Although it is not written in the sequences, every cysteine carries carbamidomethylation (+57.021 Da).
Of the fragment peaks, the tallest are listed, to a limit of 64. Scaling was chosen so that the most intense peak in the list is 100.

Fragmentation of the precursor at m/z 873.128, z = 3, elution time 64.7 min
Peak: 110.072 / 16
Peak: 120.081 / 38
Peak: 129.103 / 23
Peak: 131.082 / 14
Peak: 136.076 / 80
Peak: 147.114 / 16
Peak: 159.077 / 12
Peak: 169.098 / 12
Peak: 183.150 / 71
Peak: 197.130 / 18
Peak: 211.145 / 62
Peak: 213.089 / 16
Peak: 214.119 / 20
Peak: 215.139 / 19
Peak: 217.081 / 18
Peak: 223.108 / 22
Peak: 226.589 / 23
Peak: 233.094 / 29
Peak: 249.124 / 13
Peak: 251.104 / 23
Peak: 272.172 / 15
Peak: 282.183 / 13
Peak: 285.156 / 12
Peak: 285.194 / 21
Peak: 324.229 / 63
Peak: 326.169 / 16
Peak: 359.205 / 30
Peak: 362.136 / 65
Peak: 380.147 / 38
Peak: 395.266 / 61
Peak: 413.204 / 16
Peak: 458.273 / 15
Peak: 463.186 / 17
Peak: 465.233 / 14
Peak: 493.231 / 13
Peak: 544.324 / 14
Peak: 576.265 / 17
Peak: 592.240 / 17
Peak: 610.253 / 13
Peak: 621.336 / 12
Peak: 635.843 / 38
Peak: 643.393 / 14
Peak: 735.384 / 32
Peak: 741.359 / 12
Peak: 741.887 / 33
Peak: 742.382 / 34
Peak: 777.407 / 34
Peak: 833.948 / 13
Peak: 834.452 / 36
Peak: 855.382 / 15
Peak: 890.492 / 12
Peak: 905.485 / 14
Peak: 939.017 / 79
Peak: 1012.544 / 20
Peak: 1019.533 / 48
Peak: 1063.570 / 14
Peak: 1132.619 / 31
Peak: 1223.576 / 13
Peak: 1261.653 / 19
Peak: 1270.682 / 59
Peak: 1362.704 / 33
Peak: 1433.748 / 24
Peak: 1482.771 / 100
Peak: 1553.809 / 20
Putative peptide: YSEITFPILAPDPATN(+0.98)KDVHFLK
Estimated probability: 80%
Close rivals: other (20%)
Observed mass: 2616.362 Da
Fragment annotation:
Peak: 110.072 / 16 <immonium H>
Peak: 120.081 / 38 <immonium F>
Peak: 129.103 / 23 <y1-H2O>
Peak: 131.082 / 14 <n/a>
Peak: 136.076 / 80 <immonium Y>
Peak: 147.114 / 16 <y1>
Peak: 159.077 / 12 <n/a>
Peak: 169.098 / 12 <internal-AP>
Peak: 183.150 / 71 <internal-PI-CO>
Peak: 197.130 / 18 <internal-IT-H2O>
Peak: 211.145 / 62 <internal-PI>
Peak: 213.089 / 16 <internal-PD>
Peak: 214.119 / 20 <n/a>
Peak: 215.139 / 19 <internal-IT>
Peak: 217.081 / 18 <internal-SE>
Peak: 223.108 / 22 <a2>
Peak: 226.589 / 23 <n/a>
Peak: 233.094 / 29 <b2-H2O>
Peak: 249.124 / 13 <internal-TF>
Peak: 251.104 / 23 <b2>
Peak: 272.172 / 15 <n/a>
Peak: 282.183 / 13 <internal-LAP>
Peak: 285.156 / 12 <n/a>
Peak: 285.194 / 21 <n/a>
Peak: 324.229 / 63 <internal-PIL>
Peak: 326.169 / 16 <n/a>
Peak: 359.205 / 30 <n/a>
Peak: 362.136 / 65 <b3-H2O>
Peak: 380.147 / 38 <b3>
Peak: 395.266 / 61 <internal-PILA>
Peak: 413.204 / 16 <n/a>
Peak: 458.273 / 15 <n/a>
Peak: 463.186 / 17 <n/a>
Peak: 465.233 / 14 <a4>
Peak: 493.231 / 13 <b4>
Peak: 544.324 / 14 <y4>
Peak: 576.265 / 17 <b5-H2O>
Peak: 592.240 / 17 <n/a>
Peak: 610.253 / 13 <n/a>
Peak: 621.336 / 12 <n/a>
Peak: 635.843 / 38 <y11^2>
Peak: 643.393 / 14 <y5>
Peak: 735.384 / 32 <n/a>
Peak: 741.359 / 12 <b6>
Peak: 741.887 / 33 <y13^2>
Peak: 742.382 / 34 <y13^2 isotope>
Peak: 777.407 / 34 <y14^2>
Peak: 833.948 / 13 <y15^2>
Peak: 834.452 / 36 <n/a>
Peak: 855.382 / 15 <n/a>
Peak: 890.492 / 12 <y16^2>
Peak: 905.485 / 14 <n/a>
Peak: 939.017 / 79 <y17^2>
Peak: 1012.544 / 20 <y18^2>
Peak: 1019.533 / 48 <n/a>
Peak: 1063.570 / 14 <n/a>
Peak: 1132.619 / 31 <n/a>
Peak: 1223.576 / 13 <n/a>
Peak: 1261.653 / 19 <n/a>
Peak: 1270.682 / 59 <y11>
Peak: 1362.704 / 33 <n/a>
Peak: 1433.748 / 24 <n/a>
Peak: 1482.771 / 100 <y13>
Peak: 1553.809 / 20 <y14>

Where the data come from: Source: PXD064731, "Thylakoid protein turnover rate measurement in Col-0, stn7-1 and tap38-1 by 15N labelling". The sample originates from Arabidopsis thaliana. Sample conditions: strain: Col-0; genotype: wild type; treatment: 15N metabolic labelling. Protein digestion was performed with trypsin. The peptide ions were fragmented by HCD; the mass spectrometer was Orbitrap Exploris 240.